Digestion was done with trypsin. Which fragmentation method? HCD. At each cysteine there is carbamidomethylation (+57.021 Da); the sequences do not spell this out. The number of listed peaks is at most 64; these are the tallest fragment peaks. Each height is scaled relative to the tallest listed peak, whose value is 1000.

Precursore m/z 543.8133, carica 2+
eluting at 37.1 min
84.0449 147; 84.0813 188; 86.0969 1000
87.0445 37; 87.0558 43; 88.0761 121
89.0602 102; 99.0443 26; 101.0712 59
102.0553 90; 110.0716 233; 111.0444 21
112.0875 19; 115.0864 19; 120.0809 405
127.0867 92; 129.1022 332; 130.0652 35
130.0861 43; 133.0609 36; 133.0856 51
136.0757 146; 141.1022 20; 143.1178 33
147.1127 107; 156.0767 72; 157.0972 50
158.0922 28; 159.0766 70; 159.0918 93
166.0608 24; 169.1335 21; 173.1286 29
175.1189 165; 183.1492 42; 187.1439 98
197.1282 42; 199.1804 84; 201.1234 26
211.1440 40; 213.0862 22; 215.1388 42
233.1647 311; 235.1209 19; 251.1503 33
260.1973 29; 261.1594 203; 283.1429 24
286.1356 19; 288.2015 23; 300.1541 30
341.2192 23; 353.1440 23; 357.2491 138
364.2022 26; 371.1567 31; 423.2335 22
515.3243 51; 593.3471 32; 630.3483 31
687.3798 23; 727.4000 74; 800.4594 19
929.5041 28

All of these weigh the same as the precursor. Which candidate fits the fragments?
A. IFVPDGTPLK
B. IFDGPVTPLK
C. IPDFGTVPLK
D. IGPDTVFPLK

IFVPDGTPLK, option A. b and y ion matches: 8 for A, 4 for B, 4 for C and 3 for D.

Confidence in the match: 99%
Ions assigned: 84.08 imm. K-NH3 | 86.10 imm. L/I | 120.08 imm. F | 129.10 y1-H2O | 130.09 y1-NH3 | 147.11 y1 | 159.08 internal GT | 169.13 internal VP-CO | 183.15 internal PL-CO | 197.13 internal VP | 211.14 internal PL | 213.09 internal PD | 233.16 a2 | 260.20 y2 | 261.16 b2 | 357.25 y3 | 364.20 y7^2 | 371.16 internal PDGT | 515.32 y5 | 630.35 y6 | 727.40 y7